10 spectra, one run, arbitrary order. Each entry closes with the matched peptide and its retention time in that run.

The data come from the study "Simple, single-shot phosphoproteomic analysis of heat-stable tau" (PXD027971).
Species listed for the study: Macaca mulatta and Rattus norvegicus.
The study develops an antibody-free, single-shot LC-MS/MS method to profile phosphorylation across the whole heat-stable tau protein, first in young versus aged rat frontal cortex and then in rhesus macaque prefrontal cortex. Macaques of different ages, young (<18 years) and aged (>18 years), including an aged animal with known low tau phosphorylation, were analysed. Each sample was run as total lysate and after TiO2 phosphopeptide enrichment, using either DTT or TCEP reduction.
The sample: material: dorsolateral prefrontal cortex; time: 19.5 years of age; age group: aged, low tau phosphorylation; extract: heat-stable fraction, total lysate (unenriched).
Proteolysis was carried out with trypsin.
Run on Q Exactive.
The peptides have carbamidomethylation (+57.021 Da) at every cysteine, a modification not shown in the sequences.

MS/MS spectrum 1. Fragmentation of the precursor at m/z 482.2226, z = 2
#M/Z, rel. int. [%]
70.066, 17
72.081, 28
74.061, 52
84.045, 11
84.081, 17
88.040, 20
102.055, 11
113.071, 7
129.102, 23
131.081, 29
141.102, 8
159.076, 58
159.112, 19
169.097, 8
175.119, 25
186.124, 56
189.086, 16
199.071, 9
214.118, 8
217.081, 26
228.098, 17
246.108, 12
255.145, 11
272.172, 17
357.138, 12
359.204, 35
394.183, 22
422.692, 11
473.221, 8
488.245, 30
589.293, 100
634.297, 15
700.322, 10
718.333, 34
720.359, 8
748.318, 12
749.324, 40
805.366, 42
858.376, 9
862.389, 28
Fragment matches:
70.066: immonium P
74.061: a1
84.045: immonium E-H2O
102.055: immonium E
131.081: a2
159.076: b2
175.119: y1
189.086: internal SE-CO
199.071: internal SE-H2O
217.081: internal SE
228.098: b3-H2O
246.108: b3
255.145: y2-NH3
272.172: y2
357.138: b4-H2O
359.204: y3
394.183: y7-H2O++
422.692: y8-H2O++
473.221: prec-H2O++
488.245: y4
589.293: y5
700.322: y6-H2O
718.333: y6
805.366: y7
862.389: y8
Call: TGSETESPR [firm, 99%]
Elution time: 17.9 minutes

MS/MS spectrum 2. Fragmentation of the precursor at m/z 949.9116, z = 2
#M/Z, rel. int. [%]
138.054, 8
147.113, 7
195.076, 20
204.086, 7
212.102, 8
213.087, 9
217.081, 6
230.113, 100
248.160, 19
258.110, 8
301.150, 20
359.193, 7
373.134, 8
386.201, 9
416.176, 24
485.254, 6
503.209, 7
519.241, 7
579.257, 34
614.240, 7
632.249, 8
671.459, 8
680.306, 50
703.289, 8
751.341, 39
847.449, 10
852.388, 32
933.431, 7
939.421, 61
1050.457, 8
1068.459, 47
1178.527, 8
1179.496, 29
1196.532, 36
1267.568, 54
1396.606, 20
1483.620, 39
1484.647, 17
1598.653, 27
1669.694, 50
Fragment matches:
147.113: y1
212.102: b2-H2O
213.087: b2-NH3
217.081: internal SE
230.113: b2
248.160: y2
258.110: internal QE
301.150: b3
359.193: y3-H2O
416.176: b4
503.209: b5
579.257: y5
614.240: b6-H2O
632.249: b6
680.306: y6
703.289: b7
751.341: y7
852.388: y8
939.421: y9
1050.457: y10-H2O
1068.459: y10
1178.527: y11-H2O
1179.496: y11-NH3
1196.532: y11
1267.568: y12
1396.606: y13
1483.620: y14
1598.653: y15
1669.694: y16
Call: TQADSEAQESTATSDETK [firm, 99%]
Elution time: 32.2 minutes

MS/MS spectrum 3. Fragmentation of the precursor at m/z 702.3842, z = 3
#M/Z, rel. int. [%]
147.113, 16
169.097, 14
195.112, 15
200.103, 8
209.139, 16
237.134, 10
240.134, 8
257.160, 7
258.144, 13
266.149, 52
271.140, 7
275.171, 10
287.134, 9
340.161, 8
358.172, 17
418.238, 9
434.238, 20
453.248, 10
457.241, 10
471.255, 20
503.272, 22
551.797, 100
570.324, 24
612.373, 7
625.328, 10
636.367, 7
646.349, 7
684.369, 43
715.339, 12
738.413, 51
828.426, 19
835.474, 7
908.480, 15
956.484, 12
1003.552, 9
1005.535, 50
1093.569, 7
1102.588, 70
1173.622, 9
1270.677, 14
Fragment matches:
147.113: y1
169.097: b2-H2O
195.112: internal PP
200.103: internal AQ
240.134: b3-H2O
257.160: y2-H2O
258.144: b3
266.149: internal PAP
271.140: internal AQA
275.171: y2
287.134: internal SAQ
358.172: internal SAQA
434.238: internal PAPPA
457.241: b5
503.272: y9++
551.797: y10++
570.324: b6
636.367: y5
684.369: y13++
738.413: b8
908.480: y8
1003.552: b11
1005.535: y9
1102.588: y10
1173.622: y11
1270.677: y12
Call: VSAQALPAPPAPPGSQTFLQK [firm, 99%]
Elution time: 114.0 minutes

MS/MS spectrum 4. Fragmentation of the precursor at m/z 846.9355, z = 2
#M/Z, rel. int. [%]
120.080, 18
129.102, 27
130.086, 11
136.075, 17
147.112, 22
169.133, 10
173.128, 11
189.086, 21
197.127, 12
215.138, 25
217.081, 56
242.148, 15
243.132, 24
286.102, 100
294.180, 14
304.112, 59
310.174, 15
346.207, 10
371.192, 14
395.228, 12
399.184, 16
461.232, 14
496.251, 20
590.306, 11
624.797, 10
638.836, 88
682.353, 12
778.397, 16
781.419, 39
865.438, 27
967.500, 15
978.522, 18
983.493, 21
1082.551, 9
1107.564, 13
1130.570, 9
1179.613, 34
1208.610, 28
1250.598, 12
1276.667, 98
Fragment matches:
129.102: y1-H2O
130.086: y1-NH3
136.075: immonium Y
147.112: y1
169.133: internal PV-CO
189.086: a2
197.127: internal PV
217.081: b2
286.102: b3-H2O
294.180: internal PPV
304.112: b3
310.174: y2
395.228: internal SLPP
399.184: b4-H2O
496.251: y3
590.306: y9++
638.836: y10++
682.353: internal PPVTTW
983.493: y7
1082.551: y8
1179.613: y9
1276.667: y10
Call: SESLPPVTTWVWYK [firm, 99%]
Elution time: 155.6 minutes

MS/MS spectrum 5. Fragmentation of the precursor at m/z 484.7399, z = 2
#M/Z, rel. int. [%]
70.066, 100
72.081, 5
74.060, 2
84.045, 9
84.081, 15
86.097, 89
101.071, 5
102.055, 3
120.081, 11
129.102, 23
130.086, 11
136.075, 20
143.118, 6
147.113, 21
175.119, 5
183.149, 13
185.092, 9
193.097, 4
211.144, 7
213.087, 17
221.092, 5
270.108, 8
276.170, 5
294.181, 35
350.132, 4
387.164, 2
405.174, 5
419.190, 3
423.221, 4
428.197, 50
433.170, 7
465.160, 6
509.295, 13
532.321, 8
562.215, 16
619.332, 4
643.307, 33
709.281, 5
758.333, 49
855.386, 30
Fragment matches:
70.066: immonium P
84.045: immonium E-H2O
84.081: immonium K-NH3
86.097: immonium L/I
102.055: immonium E
120.081: immonium F
129.102: y1-H2O
130.086: y1-NH3
136.075: immonium Y
147.113: y1
183.149: a2
185.092: internal PD-CO
193.097: internal GY-CO
211.144: b2
213.087: internal PD
221.092: internal GY
270.108: internal PDG
276.170: y2-H2O
294.181: y2
350.132: internal GYE
419.190: y7-H2O++
423.221: y3
428.197: y7++
433.170: internal PDGY
465.160: internal DGYE
562.215: internal PDGYE
643.307: y5
709.281: internal PDGYEF
758.333: y6
855.386: y7
Call: LPDGYEFK [firm, 99%]
Elution time: 81.9 minutes

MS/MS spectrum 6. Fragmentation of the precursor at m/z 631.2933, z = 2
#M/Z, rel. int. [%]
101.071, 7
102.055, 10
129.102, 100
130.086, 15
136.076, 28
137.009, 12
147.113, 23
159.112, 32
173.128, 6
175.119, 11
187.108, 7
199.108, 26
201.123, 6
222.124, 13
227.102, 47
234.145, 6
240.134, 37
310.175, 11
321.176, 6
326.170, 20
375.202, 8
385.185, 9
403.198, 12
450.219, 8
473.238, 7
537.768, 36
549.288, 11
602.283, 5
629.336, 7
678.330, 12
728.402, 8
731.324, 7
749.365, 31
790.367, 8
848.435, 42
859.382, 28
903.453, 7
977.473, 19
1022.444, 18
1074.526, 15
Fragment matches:
101.071: immonium Q
102.055: immonium E
129.102: y1-H2O
130.086: y1-NH3
136.076: immonium Y
147.113: y1
222.124: b2-H2O
240.134: b2
310.175: y2
375.202: a3
385.185: b3-H2O
403.198: b3
473.238: y3
602.283: y4
731.324: y5
859.382: y7
1022.444: y8
Call: [Gln->pyro-Glu]-QKYGAEEYYK [firm, 99%]
Elution time: 65.6 minutes

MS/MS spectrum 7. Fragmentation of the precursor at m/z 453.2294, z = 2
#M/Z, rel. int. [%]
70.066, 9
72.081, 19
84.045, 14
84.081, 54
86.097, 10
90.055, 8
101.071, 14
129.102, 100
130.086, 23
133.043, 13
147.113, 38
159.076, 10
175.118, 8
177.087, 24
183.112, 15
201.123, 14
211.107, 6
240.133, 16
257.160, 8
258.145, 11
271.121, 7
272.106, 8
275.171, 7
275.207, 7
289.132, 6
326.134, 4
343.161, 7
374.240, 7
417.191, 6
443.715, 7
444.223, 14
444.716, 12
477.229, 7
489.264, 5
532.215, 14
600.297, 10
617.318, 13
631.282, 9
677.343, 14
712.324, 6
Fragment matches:
72.081: immonium V
84.045: immonium Q-NH3
84.081: immonium K-NH3
101.071: immonium Q
129.102: y1-H2O
130.086: y1-NH3
133.043: a1
147.113: y1
257.160: y2-H2O
258.145: y2-NH3
271.121: b2-H2O
272.106: b2-NH3
275.171: y2
289.132: b2
343.161: internal QDV
374.240: y3
417.191: b3
444.223: prec-H2O++
444.716: prec-NH3++
489.264: y4
532.215: b4
600.297: y5-NH3
617.318: y5
631.282: b5
Call: CKQDVQK [firm, 99%]
Elution time: 15.2 minutes

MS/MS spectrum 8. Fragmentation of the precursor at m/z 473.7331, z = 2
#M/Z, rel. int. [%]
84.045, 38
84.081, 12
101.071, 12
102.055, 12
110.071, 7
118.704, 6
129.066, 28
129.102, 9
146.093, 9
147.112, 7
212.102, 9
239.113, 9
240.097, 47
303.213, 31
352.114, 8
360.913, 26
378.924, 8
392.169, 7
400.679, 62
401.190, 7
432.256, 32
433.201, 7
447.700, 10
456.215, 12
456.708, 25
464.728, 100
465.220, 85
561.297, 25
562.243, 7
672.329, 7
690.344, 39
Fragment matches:
84.045: immonium E-H2O
84.081: immonium K-NH3
101.071: a1
102.055: immonium E
129.102: y1-H2O
147.112: y1
239.113: b2-H2O
240.097: b2-NH3
303.213: y2
392.169: b6-NH3++
400.679: b6++
401.190: y6-NH3++
432.256: y3
464.728: prec-H2O++
465.220: prec-NH3++
561.297: y4
672.329: y5-H2O
690.344: y5
Call: QQEEERK [firm, 99%]
Elution time: 10.6 minutes

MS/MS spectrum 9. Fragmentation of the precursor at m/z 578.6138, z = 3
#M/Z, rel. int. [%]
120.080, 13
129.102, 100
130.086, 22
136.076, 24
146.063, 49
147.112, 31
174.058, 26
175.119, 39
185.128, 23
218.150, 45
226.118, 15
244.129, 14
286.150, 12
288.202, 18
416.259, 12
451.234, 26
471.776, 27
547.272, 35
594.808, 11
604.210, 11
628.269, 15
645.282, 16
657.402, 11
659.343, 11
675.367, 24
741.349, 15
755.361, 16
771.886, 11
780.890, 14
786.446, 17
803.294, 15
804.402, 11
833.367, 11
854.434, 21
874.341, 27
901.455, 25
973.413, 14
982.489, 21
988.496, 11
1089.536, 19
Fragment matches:
129.102: y1-H2O
130.086: y1-NH3
146.063: a1
147.112: y1
174.058: b1
218.150: y2
244.129: internal DK
451.234: y8++
547.272: y5
594.808: y11++
628.269: b5-NH3
645.282: b5
675.367: y6
771.886: y14-H2O++
780.890: y14++
804.402: y7
833.367: b7
901.455: y8
988.496: y9
1089.536: y10
Call: [Acetyl]-MEDKVTSPEKAEEAK [firm, 99%]
Elution time: 61.1 minutes

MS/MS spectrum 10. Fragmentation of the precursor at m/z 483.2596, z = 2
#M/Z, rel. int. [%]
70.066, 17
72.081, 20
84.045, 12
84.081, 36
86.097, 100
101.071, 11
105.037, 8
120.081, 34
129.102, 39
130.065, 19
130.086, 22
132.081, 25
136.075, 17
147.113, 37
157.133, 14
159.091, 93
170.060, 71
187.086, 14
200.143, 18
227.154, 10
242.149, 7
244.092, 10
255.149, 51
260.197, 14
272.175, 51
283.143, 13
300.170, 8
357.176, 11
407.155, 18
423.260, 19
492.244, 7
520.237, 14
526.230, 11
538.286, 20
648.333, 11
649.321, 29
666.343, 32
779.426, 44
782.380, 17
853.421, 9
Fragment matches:
84.045: immonium Q-NH3
84.081: immonium K-NH3
86.097: immonium L/I
101.071: immonium Q
129.102: y1-H2O
130.086: y1-NH3
136.075: immonium Y
147.113: y1
159.091: immonium W
242.149: internal LQ
244.092: internal QD
260.197: y2
272.175: a2
300.170: b2
357.176: internal LQD
407.155: internal QDY
423.260: y3
520.237: internal LQDY
526.230: b4-NH3
538.286: y4
648.333: y5-H2O
649.321: y5-NH3
666.343: y5
779.426: y6
Call: WLQDYLK [firm, 99%]
Elution time: 113.6 minutes